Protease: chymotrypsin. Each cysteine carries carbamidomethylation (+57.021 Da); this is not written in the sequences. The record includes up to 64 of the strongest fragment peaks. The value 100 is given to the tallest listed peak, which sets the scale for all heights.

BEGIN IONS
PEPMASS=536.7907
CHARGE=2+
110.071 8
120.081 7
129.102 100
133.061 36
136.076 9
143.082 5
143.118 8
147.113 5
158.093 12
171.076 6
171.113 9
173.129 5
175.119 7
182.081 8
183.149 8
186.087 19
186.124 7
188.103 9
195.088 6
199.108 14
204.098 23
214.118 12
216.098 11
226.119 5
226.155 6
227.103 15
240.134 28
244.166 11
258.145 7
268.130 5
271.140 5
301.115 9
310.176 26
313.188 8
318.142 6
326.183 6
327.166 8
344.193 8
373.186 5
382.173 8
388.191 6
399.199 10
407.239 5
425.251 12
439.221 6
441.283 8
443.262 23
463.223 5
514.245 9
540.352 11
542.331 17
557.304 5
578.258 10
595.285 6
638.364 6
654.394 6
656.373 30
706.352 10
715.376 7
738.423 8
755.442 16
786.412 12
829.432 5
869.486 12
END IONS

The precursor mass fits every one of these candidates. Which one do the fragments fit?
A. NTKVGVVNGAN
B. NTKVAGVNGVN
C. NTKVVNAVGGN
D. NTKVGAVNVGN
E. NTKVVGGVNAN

E, peptide NTKVVGGVNAN.

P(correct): 0.99
Peak assignments: 133.061 (y1) | 186.087 (y2-H2O) | 188.103 (a2) | 204.098 (y2) | 214.118 (int VGG) | 216.098 (b2) | 271.140 (int GVN) | 301.115 (y3-NH3) | 313.188 (int VVGG) | 318.142 (y3) | 326.183 (b3-H2O) | 327.166 (b3-NH3) | 344.193 (b3) | 399.199 (y4-H2O) | 425.251 (b4-H2O) | 443.262 (b4) | 542.331 (b5) | 638.364 (b7-H2O) | 656.373 (b7) | 755.442 (b8) | 869.486 (b9)